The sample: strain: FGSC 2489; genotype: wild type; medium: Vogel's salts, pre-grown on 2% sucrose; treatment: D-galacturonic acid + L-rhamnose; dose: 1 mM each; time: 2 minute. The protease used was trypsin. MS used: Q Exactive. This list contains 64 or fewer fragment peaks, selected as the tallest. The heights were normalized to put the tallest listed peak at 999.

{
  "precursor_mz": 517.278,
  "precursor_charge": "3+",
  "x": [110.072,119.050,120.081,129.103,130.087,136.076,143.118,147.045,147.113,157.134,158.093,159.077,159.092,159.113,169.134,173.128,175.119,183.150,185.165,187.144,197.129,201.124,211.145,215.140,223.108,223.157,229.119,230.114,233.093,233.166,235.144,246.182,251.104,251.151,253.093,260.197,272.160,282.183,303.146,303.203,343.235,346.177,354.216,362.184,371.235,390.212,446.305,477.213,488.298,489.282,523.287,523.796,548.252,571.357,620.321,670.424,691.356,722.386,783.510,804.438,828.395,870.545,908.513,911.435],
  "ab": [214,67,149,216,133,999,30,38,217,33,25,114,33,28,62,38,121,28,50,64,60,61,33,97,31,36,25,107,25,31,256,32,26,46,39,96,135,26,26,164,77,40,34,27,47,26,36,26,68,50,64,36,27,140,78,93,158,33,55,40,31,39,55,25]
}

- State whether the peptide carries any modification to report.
  None.

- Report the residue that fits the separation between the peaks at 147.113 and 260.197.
  The residue mass of leucine or isoleucine (L/I) is 113.084, which matches the gap of 113.084.

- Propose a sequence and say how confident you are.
  #1 YVELHDAYLSVIK [99%]

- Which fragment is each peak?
  147.113: y1
260.197: y2
446.305: y4
908.513: y8
523.287: y9++
828.395: b7
129.103: y1-H2O
130.087: y1-NH3
215.140: y4-NH3++
235.144: a2
173.128: int LS-CO
201.124: int LS
223.157: int LH-CO
229.119: int VE
251.151: int LH
253.093: int HD
110.072: Imm-H
136.076: Imm-Y

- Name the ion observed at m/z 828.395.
  m/z 828.395 is assigned as b7, that is, the first 7 residues (YVELHDA), charge 1+.

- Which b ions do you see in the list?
  b7.

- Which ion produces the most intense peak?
  The annotation at m/z 136.076 is Imm-Y, which stands for the immonium ion of tyrosine.

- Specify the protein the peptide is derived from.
  CTP synthase (pyr-7, Q7RZV2), residues 310 to 322.